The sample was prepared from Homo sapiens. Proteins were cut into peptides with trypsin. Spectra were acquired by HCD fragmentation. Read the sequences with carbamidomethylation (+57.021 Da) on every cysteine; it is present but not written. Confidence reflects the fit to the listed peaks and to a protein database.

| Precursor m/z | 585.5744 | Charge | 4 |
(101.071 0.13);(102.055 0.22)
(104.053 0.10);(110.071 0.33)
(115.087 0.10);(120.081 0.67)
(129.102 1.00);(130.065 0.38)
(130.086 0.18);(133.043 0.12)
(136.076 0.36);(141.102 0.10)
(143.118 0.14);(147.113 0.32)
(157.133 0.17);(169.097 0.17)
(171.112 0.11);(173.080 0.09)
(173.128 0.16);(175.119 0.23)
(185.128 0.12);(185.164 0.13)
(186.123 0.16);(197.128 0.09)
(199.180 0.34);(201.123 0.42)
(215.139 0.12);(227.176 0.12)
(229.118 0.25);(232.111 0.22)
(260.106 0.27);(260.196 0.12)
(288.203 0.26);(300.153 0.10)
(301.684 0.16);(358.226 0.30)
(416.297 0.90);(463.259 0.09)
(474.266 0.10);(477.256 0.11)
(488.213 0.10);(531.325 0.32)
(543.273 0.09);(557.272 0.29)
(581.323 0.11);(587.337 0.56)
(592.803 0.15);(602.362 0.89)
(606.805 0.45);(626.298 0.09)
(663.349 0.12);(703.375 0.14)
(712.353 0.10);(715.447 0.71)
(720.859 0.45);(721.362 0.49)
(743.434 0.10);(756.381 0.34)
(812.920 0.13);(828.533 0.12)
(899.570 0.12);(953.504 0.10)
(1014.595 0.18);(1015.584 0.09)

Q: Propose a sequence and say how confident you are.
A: KGPGKQEEVCVIDALLADIRK
Match confidence: 99%
Alternatives: none in contention

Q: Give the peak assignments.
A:
* 101.071 = imm Q
* 102.055 = imm E
* 129.102 = y1-H2O
* 130.086 = y1-NH3
* 133.043 = imm C(cam)
* 147.113 = y1
* 157.133 = AL-CO internal
* 169.097 = b2-NH3
* 185.128 = AL internal
* 186.123 = b2
* 199.180 = LL-CO internal
* 201.123 = EV-CO internal
* 227.176 = LL internal
* 229.118 = EV internal
* 232.111 = VC-CO internal
* 260.106 = VC internal
* 300.153 = IDA internal
* 301.684 = y5 2+
* 358.226 = y6 2+
* 416.297 = y3
* 477.256 = b9 2+
* 488.213 = EVCV internal
* 531.325 = y4
* 557.272 = b10 2+
* 581.323 = precursor-NH3 4+
* 602.362 = y5
* 606.805 = b11 2+
* 663.349 = b12 2+
* 712.353 = b13-NH3 2+
* 715.447 = y6
* 720.859 = b13 2+
* 721.362 = b13 2+ 13C
* 756.381 = b14 2+
* 812.920 = b15 2+
* 828.533 = y7
* 899.570 = y8
* 953.504 = b9
* 1014.595 = y9

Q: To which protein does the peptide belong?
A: Inverted formin-2 (INF2, Q27J81), residues 962 to 982.